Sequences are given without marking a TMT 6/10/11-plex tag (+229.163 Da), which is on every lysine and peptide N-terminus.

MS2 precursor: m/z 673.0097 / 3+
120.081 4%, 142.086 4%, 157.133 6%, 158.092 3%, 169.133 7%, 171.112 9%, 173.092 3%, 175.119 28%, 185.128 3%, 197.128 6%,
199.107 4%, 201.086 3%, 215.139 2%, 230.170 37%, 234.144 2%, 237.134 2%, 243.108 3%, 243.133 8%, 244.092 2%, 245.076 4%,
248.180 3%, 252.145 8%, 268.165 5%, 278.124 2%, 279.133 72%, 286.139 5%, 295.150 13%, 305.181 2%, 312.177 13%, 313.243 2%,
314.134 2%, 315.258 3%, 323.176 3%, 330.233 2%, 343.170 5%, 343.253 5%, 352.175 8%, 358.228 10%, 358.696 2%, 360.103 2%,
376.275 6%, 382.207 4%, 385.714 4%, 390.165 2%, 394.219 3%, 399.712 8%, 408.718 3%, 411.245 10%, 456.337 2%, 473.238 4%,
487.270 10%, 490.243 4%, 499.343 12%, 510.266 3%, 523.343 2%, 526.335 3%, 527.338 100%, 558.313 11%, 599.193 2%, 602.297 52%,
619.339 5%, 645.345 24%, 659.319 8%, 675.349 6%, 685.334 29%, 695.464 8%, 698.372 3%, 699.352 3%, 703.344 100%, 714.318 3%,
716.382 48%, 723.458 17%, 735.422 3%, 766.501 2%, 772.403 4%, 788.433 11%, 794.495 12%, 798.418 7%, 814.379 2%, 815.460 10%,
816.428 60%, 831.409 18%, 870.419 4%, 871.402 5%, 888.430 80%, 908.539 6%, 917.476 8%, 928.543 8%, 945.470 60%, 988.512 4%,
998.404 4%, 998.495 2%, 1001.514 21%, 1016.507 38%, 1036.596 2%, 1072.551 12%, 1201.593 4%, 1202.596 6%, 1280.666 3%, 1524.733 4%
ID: QEDTLEALGDASFVHR [very strong]
Chemical formula: C84[13C]4H138N23[15N]O30 | Theoretical neutral mass: 2016.0115 Da | Matched intensity: 67% | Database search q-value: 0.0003 | Protein match: Integrin alpha-PS2 (if, P12080) | Protein positions: 977-992 | Species: Drosophila melanogaster | Neutral mass: 2016.007 Da | Stretches of unproven order: none
Fragment ions:
- b4, 703.344
- y8, 888.430
- b5, 816.428
- b6, 945.470
- b3, 602.297
- y6, 716.382
- b7, 1016.507
- cleaved tag, 230.170
- b4-H2O, 685.334
- y1, 175.119
- y5, 645.345
- y9, 1001.514
- y7, 831.409
- y2, 312.177
- y2-NH3, 295.150
- y10, 1072.551
- y4, 558.313
- a5, 788.433
- b2, 487.270
- b1, 358.228
- y3, 411.245
- LG internal, 171.112
- a6, 917.476
- LE internal, 243.133
- b5-H2O, 798.418
- AL-CO internal, 157.133
- a4, 675.349
- y11 M+1, 1202.596
- TL-H2O internal, 197.128
- LGD internal, 286.139
- y8-NH3, 871.402
- y11, 1201.593
- y8-H2O, 870.419
- imm(F), 120.081
- a7, 988.512
- ED internal, 245.076
- EA internal, 201.086
- AL internal, 185.128
- y3-NH3, 394.219
- y1-NH3, 158.092
- y6-NH3, 699.352
- y5++, 323.176
- y6-H2O, 698.372
- EA-CO internal, 173.092
- a1, 330.233
- TL internal, 215.139
- GDA internal, 244.092
- b7-H2O, 998.495
- VH internal, 237.134
- y6++, 358.696
- y7-NH3, 814.379

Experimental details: Taxon: Drosophila melanogaster. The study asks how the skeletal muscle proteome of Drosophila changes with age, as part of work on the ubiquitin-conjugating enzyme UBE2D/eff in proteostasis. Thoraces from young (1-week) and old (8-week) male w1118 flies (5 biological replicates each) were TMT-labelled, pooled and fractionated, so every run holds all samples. Sample conditions: run type: fraction series; strain: w1118; material: thorax (skeletal muscle), male; mixed conditions: age 1 week and 8 weeks; fraction: 4. Protein cleavage by trypsin. Mass spectrometer: Orbitrap Fusion. Fragmentation method: HCD.